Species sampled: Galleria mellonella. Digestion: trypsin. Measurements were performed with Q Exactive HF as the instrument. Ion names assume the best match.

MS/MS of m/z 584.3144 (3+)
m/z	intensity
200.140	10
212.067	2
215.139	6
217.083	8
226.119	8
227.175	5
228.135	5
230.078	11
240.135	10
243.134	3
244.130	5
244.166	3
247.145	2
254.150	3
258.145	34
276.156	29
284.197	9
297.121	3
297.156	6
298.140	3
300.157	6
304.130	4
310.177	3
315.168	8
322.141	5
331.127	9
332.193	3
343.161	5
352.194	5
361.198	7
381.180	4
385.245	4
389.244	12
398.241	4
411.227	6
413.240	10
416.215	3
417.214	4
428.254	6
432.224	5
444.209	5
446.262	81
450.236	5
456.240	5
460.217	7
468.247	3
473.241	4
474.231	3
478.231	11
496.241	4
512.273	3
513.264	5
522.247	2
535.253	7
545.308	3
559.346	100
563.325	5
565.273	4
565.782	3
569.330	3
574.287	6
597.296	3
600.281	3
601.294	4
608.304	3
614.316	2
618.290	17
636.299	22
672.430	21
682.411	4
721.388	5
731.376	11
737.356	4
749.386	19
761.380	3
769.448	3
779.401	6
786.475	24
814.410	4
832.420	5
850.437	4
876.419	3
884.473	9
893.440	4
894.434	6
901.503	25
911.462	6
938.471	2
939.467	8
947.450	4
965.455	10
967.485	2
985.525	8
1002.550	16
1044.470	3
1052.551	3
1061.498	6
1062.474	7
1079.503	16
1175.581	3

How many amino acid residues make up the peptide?
16 residues in total.

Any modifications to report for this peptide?
None.

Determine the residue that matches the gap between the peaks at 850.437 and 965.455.
Gap: 115.018 | Match: aspartate (D) | Residue mass: 115.027

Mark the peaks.
276.156  y2
389.244  y3
446.262  y4
559.346  y5
672.430  y6
786.475  y7
901.503  y8
1002.550  y9
315.168  b3
478.231  b4
535.253  b5
636.299  b6
749.386  b7
850.437  b8
965.455  b9
1079.503  b10
258.145  y2-18
428.254  y4-18
769.448  y7-17
884.473  y8-17
985.525  y9-17
297.156  b3-18
298.140  b3-17
460.217  b4-18
618.290  b6-18
731.376  b7-18
832.420  b8-18
947.450  b9-18
474.231  b9-18(2+)
1061.498  b10-18
1062.474  b10-17
450.236  a4
608.304  a6
721.388  a7
200.140  int NI-28
215.139  int TL
217.083  int TD
227.175  int II
228.135  int NI
230.078  int DN
243.134  int IE
244.130  int DK
284.197  int IIG
300.157  int GIE
304.130  int YGT-18
322.141  int YGT
331.127  int TDN
343.161  int DNI
398.241  int NIIG
413.240  int IGIE
444.209  int LTDN

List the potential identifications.
ADKYGTLTDNIIGIEK - 99%

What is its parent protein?
Uncharacterized protein LOC128202461 (LOC128202461, A0ABM3N5M0), residues 145 to 160 (shared; other genes: 2).